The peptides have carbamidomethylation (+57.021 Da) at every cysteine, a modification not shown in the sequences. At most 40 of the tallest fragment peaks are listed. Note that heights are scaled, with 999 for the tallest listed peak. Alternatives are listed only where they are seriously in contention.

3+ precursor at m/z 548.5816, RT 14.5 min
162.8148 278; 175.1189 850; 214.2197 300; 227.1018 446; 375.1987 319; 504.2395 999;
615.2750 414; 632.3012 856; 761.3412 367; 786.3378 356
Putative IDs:
#1 SPFHSETPEQEAER, 90%
Chemical formula: C69H102N20O27; Monoisotopic mass: 1642.7223 Da; Intensity explained: 89%; Order not shown by the fragments: S1-T7, A12-E13
Peak annotations:
y4: 504.2395
y5: 632.3012
y1: 175.1189
PE internal: 227.1018
y5-NH3: 615.2750
y6: 761.3412
b7: 786.3378
y3: 375.1987

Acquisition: The sample comes from Microbacterium sp. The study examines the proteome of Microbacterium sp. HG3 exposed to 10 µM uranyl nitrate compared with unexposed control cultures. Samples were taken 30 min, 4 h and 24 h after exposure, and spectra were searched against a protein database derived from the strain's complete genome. Sample details: strain: HG3. Protein digestion was performed with trypsin. Analysis was carried out on Q Exactive HF.